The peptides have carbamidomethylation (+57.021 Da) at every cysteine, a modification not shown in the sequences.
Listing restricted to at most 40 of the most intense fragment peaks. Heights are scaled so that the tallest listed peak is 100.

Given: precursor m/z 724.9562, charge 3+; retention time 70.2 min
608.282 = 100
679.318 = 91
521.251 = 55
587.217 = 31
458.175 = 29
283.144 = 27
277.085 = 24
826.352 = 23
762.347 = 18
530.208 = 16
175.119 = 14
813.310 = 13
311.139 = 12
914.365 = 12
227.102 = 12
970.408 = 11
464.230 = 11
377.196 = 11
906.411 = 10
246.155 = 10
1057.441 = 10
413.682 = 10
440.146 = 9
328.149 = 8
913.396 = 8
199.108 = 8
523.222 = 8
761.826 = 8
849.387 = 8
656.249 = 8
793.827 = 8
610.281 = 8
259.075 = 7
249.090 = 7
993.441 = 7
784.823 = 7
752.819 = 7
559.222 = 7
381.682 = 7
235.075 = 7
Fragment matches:
- 175.119: y1
- 199.108: int. EP-CO
- 227.102: int. EP
- 235.075: int. SM(+15.99)
- 246.155: y2
- 249.090: int. M(+15.99)E-CO
- 259.075: int. M(+15.99)E-H2O
- 277.085: int. M(+15.99)E
- 283.144: a2
- 311.139: b2
- 328.149: int. PET
- 377.196: y3
- 381.682: y8-CH4SO++
- 413.682: y8++
- 440.146: int. YM(+15.99)E
- 458.175: b3
- 464.230: y4
- 521.251: y5
- 523.222: b4-CH4SO
- 530.208: int. PETSD
- 559.222: a4
- 587.217: b4
- 608.282: y6
- 679.318: y7
- 761.826: y16-CH4SO++
- 784.823: y16-H2O++
- 793.827: y16++
- 813.310: b6
- 826.352: y8
- 849.387: y9-CH4SO
- 906.411: y10-CH4SO
- 913.396: y9
- 914.365: b7
- 970.408: y10
- 993.441: y11-CH4SO
- 1057.441: y11
Top candidate: FYM(+15.99)EPETSDSGSM(+15.99)ASGSMAR
Confidence in the match: 0.99
Lower-ranked matches: none in contention
Mods: oxidation on M3 and oxidation on M13
Formula: C87H133N23O36S3
Theoretical neutral mass: 2171.8446 Da
Share of listed intensity explained: 94%
Bonds covered: 16 of 19
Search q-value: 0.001
Stretches of unproven order: F1-Y2, P5-E6, S8-D9

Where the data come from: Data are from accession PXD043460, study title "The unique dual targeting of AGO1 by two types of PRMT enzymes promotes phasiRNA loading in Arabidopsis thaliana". The origin of the sample is Arabidopsis thaliana. Recorded for this sample: extract: in-gel trypsin digest. The protein sample was treated with trypsin for digestion. The instrument in this experiment was Q Exactive.